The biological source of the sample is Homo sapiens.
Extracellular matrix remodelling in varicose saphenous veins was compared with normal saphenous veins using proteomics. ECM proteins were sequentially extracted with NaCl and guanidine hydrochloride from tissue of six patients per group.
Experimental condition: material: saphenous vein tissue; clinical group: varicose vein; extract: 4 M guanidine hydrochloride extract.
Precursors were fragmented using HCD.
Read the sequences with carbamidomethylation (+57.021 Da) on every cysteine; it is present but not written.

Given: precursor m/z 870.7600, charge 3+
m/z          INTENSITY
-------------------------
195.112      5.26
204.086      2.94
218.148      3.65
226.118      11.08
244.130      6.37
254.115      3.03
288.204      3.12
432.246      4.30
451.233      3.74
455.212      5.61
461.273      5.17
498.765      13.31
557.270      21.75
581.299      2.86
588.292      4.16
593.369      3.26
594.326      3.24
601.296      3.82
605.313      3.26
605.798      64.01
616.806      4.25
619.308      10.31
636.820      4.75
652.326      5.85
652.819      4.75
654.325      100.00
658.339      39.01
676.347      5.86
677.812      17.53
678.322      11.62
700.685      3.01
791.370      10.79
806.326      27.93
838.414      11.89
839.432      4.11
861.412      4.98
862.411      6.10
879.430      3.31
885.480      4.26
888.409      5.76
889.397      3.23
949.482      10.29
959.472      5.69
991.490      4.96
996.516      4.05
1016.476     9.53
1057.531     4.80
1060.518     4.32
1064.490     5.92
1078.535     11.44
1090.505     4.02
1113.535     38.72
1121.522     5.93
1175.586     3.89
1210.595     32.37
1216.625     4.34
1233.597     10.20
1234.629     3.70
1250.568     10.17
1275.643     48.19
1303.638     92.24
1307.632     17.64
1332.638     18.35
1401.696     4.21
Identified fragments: y2 +AK 218.148 | y7 605.313 | y8 +A 676.347 | y9 +D 791.370 | y10 +A 862.411 | y11 +P 959.472 | y12 +G 1016.476 | y13 +P 1113.535 | y13++ 557.270 | y14 +P 1210.595 | y14++ 605.798 | y15 +P 1307.632 | y15++ 654.325 | b3 +GAP 226.118 | b10 991.490 | b11 +S 1078.535 | b12 +P 1175.586 | b12++ 588.292 | b13++ +G 616.806 | b14 +A 1303.638 | b14++ 652.326 | b24++ 1060.518 | a14 1275.643 | int PP 195.112
Best hit: GAPAQRPPSESPGAPPPGPADAGGAMAAK
Conf.: 0.99
Mass error: -2.9 ppm; Measured neutral mass: 2609.258 Da; Stretches of unproven order: G1-P3, A4-E10, A25-A27, A28-K29